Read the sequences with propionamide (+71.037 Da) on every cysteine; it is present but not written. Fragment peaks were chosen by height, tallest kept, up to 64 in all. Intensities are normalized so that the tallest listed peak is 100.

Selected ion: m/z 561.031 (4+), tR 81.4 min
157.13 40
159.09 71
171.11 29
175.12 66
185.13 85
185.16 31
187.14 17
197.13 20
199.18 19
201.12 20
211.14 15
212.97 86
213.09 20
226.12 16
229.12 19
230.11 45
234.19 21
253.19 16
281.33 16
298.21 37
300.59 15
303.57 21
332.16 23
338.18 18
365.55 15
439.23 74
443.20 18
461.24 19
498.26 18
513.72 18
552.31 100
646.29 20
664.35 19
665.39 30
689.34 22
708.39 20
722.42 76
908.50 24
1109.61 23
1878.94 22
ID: IAIPDFGTGAM(ox)ENWGLITYR (0.90)
Theoretical neutral mass: 2240.0936 Da | Backbone bonds with an ion: 9 of 19 | Protein: Glutamyl aminopeptidase (ENPEP, Q32LQ0) | Position in protein: 351-370 | Organism: Bos taurus | Order not fixed by the main ion series: I1-A2, P4-N13
Peak annotations:
m/z 175.12: y1
m/z 338.18: y2
m/z 439.23: y3
m/z 552.31: y4
m/z 665.39: y5
m/z 722.42: y6
m/z 908.50: y7
m/z 185.13: b2
m/z 298.21: b3
m/z 157.13: a2
m/z 171.11: int. GL
m/z 211.14: int. IP
m/z 213.09: int. PD
m/z 230.11: int. TGA
m/z 159.09: immonium W

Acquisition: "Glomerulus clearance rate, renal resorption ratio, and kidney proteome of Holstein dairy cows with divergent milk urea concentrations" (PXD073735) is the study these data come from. This sample is of Bos taurus origin. Sample conditions: strain: German Holstein; material: kidney cortex and medulla; medium: total mixed ration, 15% crude protein. Protein digestion was performed with trypsin. Measurements were performed with Q Exactive HF as the instrument.